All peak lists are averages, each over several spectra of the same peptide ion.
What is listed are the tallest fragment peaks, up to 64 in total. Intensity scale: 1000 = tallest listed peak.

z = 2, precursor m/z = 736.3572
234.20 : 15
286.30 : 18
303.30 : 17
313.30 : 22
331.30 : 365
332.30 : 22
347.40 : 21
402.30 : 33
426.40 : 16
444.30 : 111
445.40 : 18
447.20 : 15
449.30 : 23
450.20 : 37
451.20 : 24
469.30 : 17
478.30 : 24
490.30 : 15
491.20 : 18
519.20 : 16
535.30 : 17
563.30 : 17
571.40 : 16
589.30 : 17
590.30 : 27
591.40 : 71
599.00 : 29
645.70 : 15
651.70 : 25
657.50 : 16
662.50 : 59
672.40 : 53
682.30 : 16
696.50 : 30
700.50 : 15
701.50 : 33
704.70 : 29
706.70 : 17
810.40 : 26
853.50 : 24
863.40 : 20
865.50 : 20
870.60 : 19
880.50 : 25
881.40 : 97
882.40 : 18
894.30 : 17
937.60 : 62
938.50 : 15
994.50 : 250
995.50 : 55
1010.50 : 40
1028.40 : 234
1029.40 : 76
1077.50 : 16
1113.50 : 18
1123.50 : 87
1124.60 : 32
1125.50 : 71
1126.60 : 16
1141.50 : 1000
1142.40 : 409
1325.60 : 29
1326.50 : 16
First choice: GAFAMGGM[Oxidation]AAFIPSK
Reliability: very strong
Other contenders: nothing close
Monoisotopic mass: 1470.6999 Da | Taxon: Escherichia coli | Stretches of unproven order: G1-A2, M8-A9
Labelled peaks:
ion	m/z
b12	1141.50
b12 isotope	1142.40
y3	331.30
y10	994.50
b11	1028.40
y4	444.30
b10	881.40
b12-H2O	1123.50
b11 isotope	1029.40
y11	1125.50
y5	591.40
y9	937.60
y6	662.50
y10 isotope	995.50
y13^2+	672.40
b11-H2O	1010.50
a5	450.20
b12-H2O isotope	1124.60
b14	1325.60
y12^2+	599.00
b9	810.40
y8	880.50
b5	478.30
y3-H2O	313.30
b10 isotope	882.40
y4 isotope	445.40
b14 isotope	1326.50
y11 isotope	1126.60
y2	234.20
y9 isotope	938.50

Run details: Sample from Escherichia coli. The method of fragmentation was CID. MS2 resolution: low (0.5 m/z tolerance).